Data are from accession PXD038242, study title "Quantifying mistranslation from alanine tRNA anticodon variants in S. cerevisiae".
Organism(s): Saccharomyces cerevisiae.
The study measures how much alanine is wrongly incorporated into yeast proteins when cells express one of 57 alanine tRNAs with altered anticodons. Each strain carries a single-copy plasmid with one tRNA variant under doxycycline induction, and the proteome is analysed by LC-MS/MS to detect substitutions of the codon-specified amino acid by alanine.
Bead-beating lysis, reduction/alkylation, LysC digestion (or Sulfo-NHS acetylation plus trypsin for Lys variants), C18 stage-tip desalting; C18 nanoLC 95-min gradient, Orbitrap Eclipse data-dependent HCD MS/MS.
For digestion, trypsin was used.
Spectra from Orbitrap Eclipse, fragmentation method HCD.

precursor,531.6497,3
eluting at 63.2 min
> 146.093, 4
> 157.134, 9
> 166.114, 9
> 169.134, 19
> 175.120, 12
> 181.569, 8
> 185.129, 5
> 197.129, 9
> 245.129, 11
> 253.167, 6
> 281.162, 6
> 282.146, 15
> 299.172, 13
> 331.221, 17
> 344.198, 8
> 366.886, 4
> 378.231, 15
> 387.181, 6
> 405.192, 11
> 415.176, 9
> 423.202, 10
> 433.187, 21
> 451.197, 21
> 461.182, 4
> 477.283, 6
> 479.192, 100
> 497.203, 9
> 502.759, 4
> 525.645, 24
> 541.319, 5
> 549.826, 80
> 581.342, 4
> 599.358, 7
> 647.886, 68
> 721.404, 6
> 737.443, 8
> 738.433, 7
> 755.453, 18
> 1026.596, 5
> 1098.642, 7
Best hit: QK[+42.0106]PVPFVPVLDRR
Confidence: almost certain, 98%
Not ruled out: none in contention
Elemental formula: C74H121N21O18 | Error: +4.7 ppm | Matched intensity: 61% | Organism: Saccharomyces cerevisiae | Termini: one end was not made by the enzyme
Peak annotations: y1 = 175.12; y2 = 331.22; y2++ = 166.11; y6 = 755.45; y6++ = 378.23; y9 = 1098.64; y9++ = 549.83; y10++ = 599.36; y11++ = 647.89; b2 = 299.17; y4-H2O = 541.32; y6-H2O = 737.44; y6-NH3 = 738.43; b2-H2O = 281.16; b2-NH3 = 282.15; b4-H2O = 477.28; b6-H2O = 721.40; prec-H2O+++ = 525.65; int PV-CO = 169.13; int PV = 197.13; int PF = 245.13; int VPF = 344.20; int PVLDR = 581.34